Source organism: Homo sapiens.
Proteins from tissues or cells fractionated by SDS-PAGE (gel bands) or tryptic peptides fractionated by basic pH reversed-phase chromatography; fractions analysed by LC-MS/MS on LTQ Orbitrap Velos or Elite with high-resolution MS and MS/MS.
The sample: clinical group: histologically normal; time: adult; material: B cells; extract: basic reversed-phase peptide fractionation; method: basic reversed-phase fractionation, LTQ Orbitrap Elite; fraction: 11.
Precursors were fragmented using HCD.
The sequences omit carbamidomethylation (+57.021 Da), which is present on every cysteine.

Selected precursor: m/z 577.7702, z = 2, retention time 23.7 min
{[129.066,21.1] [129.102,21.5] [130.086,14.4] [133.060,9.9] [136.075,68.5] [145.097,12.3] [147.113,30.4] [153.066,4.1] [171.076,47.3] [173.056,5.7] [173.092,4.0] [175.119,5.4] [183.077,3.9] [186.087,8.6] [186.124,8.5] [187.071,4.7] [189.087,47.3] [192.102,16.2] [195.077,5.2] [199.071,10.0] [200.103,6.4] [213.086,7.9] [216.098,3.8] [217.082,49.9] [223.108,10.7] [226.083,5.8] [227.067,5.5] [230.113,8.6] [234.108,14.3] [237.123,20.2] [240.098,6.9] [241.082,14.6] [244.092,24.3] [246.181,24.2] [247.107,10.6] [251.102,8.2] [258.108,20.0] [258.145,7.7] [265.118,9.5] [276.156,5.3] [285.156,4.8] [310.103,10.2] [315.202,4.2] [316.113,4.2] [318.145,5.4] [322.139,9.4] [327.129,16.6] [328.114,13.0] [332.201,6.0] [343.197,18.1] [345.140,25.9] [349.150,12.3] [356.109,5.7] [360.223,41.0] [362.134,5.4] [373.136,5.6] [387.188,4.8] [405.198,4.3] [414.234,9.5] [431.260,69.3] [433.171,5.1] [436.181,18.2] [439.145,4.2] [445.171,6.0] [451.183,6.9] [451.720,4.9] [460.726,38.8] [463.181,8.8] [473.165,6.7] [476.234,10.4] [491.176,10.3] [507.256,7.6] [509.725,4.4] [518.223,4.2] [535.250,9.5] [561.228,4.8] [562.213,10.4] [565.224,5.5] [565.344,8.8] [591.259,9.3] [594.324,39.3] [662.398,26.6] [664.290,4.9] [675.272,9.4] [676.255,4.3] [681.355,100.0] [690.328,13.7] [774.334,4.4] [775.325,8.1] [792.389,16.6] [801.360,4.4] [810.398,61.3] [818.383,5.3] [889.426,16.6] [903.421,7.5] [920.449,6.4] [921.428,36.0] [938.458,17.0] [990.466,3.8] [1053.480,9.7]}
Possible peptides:
1. TDQESYANVK	almost certain
PTMs: none | Theoretical neutral mass: 1153.5251 Da | Bond coverage: 9 of 9 | Measured neutral mass: 1153.526 Da | Residues whose order the peaks leave open: none
Interpreted peaks: 147.113 -> y1 +K | 246.181 -> y2 +V | 360.223 -> y3 +N | 431.260 -> y4 +A | 594.324 -> y5 +Y | 681.355 -> y6 +S | 810.398 -> y7 +E | 938.458 -> y8 +Q | 1053.480 -> y9 +D | 217.082 -> b2 +TD | 345.140 -> b3 +Q | 129.102 -> y1-H2O | 130.086 -> y1-NH3 | 343.197 -> y3-NH3 | 414.234 -> y4-NH3 | 792.389 -> y7-H2O | 920.449 -> y8-H2O | 921.428 -> y8-NH3 | 460.726 -> y8-H2O 2+ | 199.071 -> b2-H2O | 327.129 -> b3-H2O | 328.114 -> b3-NH3 | 189.087 -> a2 | 186.087 -> AN internal | 216.098 -> DQ-CO internal | 223.108 -> SY-CO internal | 230.113 -> QE-CO internal | 240.098 -> QE-H2O internal | 244.092 -> DQ internal | 251.102 -> SY internal | 258.108 -> QE internal | 285.156 -> ANV internal | 322.139 -> SYA internal | 349.150 -> YAN internal | 373.136 -> DQE internal | 436.181 -> SYAN internal | 451.183 -> ESYA internal | 136.075 -> imm(Y)